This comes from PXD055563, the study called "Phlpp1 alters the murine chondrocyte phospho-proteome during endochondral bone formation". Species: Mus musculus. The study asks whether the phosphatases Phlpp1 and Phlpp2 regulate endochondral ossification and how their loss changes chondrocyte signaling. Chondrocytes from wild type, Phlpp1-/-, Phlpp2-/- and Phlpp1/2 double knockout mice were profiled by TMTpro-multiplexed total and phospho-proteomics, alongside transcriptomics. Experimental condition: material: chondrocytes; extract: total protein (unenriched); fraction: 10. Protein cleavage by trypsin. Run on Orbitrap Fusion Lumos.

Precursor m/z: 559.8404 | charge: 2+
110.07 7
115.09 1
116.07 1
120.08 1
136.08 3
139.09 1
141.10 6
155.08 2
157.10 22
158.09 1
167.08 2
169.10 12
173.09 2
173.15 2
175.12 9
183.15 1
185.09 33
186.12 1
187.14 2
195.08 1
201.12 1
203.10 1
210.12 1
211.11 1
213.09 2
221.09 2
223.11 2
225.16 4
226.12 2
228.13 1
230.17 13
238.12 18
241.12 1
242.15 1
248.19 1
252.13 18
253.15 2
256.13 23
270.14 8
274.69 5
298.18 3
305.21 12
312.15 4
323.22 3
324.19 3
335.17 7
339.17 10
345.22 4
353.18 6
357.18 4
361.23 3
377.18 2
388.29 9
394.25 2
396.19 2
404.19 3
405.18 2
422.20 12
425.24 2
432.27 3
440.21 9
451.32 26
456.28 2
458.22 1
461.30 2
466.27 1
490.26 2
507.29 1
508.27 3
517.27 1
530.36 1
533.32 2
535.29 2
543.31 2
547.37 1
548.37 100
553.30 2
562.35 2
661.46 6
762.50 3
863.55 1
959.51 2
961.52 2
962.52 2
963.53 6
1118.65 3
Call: SPATTLPK(+304.21)
Conf.: 99%
Chemical formula: C44[13C]7H88N10[15N]2O15 | Share of listed intensity explained: 65% | Bonds covered: 6 of 7 | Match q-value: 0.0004
Annotated peaks: int PA-CO = 141.10; int AT-H2O = 155.08; a2 = 157.10; b2-H2O = 167.08; int PA = 169.10; int AT = 173.09; b2 = 185.09; int TT = 203.10; a3 = 228.13; b3-H2O = 238.12; int PAT-H2O = 252.13; b3 = 256.13; int PAT = 270.14; intact tag = 305.21; b4-H2O = 339.17; b4 = 357.18; b5-H2O = 440.21; y1 = 451.32; b5 = 458.22; y2-H2O = 530.36; y2 = 548.37; b6-H2O = 553.30; y3 = 661.46; y4 = 762.50; y5 = 863.55